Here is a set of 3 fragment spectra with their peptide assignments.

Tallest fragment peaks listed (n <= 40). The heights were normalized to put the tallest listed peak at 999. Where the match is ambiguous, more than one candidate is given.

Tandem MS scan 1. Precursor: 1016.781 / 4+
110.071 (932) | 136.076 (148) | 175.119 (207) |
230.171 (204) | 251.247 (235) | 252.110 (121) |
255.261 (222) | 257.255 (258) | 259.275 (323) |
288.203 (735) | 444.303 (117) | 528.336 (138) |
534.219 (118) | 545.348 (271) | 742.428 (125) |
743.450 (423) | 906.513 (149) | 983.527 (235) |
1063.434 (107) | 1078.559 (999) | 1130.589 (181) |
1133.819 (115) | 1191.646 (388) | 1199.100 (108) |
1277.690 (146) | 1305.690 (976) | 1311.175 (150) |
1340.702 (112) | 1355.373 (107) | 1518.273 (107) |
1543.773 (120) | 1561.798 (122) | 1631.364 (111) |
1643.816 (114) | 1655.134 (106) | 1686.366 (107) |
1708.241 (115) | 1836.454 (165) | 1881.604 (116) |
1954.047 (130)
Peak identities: imm. H (110.071), imm. Y (136.076), y1 (175.119), cleaved tag (230.171), internal NH (252.110), y2 (288.203), b2 (444.303), internal PTYGD (534.219), b3 (545.348), b5 (743.450), b6 (906.513), y9 (983.527), b8 (1078.559), y10 (1130.589), b9 (1191.646), a10 (1277.690), b10 (1305.690), y24^2 (1311.175), y14-NH3 (1643.816)
Ranking: {"[TMT6plex]-LTTPTYGDLNHLISATMSGVTTC[Carbamidomethyl]LRFPGQLNADLR with an M+1 precursor": "good"}
Monoisotopic mass: 4062.0870 Da
Neutral mass: 4063.095 Da (M+1 peak)

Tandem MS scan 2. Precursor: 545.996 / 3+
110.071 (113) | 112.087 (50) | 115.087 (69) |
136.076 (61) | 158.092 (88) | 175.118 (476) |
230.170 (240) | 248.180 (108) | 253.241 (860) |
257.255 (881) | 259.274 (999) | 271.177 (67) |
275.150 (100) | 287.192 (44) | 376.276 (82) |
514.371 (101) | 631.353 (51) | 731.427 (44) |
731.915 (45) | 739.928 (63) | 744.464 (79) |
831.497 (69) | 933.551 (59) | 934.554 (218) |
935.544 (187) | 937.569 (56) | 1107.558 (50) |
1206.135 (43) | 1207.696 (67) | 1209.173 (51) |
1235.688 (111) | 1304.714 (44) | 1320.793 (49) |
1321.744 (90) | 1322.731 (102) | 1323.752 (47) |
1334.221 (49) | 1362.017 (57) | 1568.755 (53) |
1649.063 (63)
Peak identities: imm. R-NH3 (112.087), imm. Y (136.076), y1-NH3 (158.092), y1 (175.118), cleaved tag (230.170), y2-NH3 (271.177), y4 (514.371), b10^2 (731.427), y10-NH3^2 (731.915), y6 (744.464), y7 (831.497), a8 (1207.696), b8 (1235.688)
Ranking: {"RYQK[TMT6plex]STELLIR": "firm"}
Monoisotopic mass: 1634.9671 Da
Neutral mass: 1634.966 Da

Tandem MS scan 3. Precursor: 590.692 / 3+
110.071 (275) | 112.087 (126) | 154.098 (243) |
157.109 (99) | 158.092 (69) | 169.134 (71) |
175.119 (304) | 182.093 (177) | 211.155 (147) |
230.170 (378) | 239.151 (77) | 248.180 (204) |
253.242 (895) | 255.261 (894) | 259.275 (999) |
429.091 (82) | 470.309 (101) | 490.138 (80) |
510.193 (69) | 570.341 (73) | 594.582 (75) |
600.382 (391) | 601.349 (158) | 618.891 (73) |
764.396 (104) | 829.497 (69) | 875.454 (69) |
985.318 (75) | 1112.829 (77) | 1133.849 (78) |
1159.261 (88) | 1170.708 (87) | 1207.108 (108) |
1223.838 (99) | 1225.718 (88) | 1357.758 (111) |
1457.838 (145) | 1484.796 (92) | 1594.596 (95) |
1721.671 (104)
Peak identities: imm. R-NH3 (112.087), y1-H2O (157.109), y1-NH3 (158.092), y1 (175.119), cleaved tag (230.170), b2-NH3 (239.151), b4 (470.309), y5 (600.382), b5 (601.349)
Ranking: {"RVTIMPK[TMT6plex]DIQLAR": "good"}
Monoisotopic mass: 1769.0548 Da
Neutral mass: 1769.054 Da

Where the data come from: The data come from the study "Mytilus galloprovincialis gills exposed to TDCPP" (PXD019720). The origin of the sample is Mytilus galloprovincialis. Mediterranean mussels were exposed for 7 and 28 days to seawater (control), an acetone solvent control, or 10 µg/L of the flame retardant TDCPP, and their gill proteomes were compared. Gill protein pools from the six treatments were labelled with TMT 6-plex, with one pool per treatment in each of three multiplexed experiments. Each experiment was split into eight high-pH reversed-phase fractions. Experimental condition: run type: fraction series; material: gills; mixed conditions: control, solvent control (acetone) and TDCPP 10 µg/L at 7 and 28 days; extract: high pH reversed-phase peptide fraction; fraction: fraction 8. The proteins had been digested by trypsin. MS used: LTQ Orbitrap Elite.